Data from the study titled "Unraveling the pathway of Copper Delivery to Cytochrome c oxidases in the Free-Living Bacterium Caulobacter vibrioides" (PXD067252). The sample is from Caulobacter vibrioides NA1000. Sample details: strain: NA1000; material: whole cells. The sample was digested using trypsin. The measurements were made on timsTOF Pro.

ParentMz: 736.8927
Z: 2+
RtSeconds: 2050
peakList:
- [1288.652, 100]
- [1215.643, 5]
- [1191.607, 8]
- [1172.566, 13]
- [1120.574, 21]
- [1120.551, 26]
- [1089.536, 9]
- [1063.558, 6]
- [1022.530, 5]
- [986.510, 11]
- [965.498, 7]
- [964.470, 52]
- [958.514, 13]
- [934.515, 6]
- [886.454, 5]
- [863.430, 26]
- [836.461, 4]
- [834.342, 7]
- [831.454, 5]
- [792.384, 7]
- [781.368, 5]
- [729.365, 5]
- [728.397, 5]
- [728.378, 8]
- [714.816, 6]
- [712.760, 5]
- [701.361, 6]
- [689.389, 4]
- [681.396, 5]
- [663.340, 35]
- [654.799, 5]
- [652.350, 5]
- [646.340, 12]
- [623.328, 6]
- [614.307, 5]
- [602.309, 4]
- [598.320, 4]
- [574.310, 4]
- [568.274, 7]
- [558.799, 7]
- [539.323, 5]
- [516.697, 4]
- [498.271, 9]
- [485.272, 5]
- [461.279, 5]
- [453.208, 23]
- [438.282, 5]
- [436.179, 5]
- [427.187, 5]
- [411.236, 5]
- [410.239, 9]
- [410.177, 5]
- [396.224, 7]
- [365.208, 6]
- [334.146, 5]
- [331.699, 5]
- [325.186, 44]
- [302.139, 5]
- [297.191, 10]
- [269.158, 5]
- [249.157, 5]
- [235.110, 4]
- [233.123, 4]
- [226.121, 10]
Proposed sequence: ALPAGVTAEPIYDR (confidence 99%)
Mods: none
Intensity explained: 53%
Bond coverage: 10 of 13
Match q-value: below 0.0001
Protein's organism: Caulobacter vibrioides
Identified fragments:
1288.652 y(12)
964.470 y(8)
325.186 PAGV internal
663.340 y(5)
863.430 y(7)
453.208 y(3)
1120.574 y(10)
410.239 b(5)
728.378 prec-NH3^2
1191.607 y(11)
792.384 y(6)
701.361 y(13)^2
1063.558 y(9)
681.396 b(8)
436.179 y(3)-NH3